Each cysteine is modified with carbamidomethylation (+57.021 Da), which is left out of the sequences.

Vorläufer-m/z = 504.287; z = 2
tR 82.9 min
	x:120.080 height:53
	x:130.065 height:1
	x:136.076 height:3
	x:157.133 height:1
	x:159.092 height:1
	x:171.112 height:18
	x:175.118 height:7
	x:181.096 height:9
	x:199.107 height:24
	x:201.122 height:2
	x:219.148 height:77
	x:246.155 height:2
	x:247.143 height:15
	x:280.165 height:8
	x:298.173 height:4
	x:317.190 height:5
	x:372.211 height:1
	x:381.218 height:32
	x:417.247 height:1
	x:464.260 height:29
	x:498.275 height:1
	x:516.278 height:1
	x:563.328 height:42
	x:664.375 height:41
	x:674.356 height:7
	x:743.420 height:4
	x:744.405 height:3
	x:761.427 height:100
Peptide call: FVPTVFAAR
Confidence: 99%
PTMs: none
Chemical formula: C49H74N12O11
Monoisotopic mass: 1006.5600 Da
Intensity explained: 97%
Bond coverage: 7 of 8
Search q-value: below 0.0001
Residues the ladder does not order: F1-V2
Marked peaks:
* 761.427 = y7
* 219.148 = a2
* 120.080 = immonium F
* 563.328 = y5
* 664.375 = y6
* 381.218 = y7²⁺
* 464.260 = y4
* 199.107 = internal PT
* 171.112 = internal PT-CO
* 247.143 = b2
* 181.096 = internal PT-H2O
* 280.165 = internal VPT-H2O
* 175.118 = y1
* 317.190 = y3
* 298.173 = internal VPT
* 743.420 = y7-H2O
* 744.405 = b7-H2O
* 246.155 = y2
* 201.122 = internal TV
* 372.211 = y7-H2O²⁺
* 516.278 = internal PTVFA

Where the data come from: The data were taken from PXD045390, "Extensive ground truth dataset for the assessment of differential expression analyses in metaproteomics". Digest: trypsin. Recorded with HCD fragmentation (instrument: Orbitrap Exploris 480).